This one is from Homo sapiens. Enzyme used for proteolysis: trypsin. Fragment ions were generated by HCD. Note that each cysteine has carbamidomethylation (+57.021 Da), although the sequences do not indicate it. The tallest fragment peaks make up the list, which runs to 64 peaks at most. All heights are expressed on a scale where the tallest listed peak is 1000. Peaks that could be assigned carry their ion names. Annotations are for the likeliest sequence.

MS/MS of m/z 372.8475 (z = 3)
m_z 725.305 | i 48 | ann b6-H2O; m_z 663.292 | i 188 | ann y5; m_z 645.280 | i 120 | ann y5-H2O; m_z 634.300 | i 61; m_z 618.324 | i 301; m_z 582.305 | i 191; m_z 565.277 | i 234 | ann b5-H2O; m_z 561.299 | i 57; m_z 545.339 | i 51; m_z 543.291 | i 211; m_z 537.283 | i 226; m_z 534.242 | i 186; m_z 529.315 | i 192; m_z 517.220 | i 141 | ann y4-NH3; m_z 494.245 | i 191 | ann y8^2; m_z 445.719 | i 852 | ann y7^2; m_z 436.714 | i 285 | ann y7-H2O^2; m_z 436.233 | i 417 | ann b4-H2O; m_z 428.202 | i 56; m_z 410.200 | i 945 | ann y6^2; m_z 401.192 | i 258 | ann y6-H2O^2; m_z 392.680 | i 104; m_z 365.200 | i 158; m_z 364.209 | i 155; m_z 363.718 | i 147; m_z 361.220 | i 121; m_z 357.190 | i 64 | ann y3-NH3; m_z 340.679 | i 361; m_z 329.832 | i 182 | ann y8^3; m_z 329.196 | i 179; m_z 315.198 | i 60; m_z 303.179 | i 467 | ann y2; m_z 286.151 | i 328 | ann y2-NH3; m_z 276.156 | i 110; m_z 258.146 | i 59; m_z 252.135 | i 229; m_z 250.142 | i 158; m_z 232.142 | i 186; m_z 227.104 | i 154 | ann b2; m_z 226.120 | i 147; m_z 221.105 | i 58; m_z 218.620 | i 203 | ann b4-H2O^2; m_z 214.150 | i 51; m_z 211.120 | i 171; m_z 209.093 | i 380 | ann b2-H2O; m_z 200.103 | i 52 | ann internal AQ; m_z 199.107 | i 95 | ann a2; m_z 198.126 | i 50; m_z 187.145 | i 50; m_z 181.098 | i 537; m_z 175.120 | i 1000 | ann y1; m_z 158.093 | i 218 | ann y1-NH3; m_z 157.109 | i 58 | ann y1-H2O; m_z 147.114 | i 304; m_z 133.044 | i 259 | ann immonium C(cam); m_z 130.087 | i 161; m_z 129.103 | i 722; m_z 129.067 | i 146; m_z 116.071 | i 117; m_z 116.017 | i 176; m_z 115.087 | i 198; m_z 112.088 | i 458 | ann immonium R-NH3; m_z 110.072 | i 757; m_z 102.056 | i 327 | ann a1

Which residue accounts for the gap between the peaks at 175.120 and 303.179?
The interval measures 128.059 and matches glutamine (Q), residue mass 128.059.

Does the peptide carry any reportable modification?
No modification to report.

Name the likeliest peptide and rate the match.
  EPARECAQR (confidence 99%)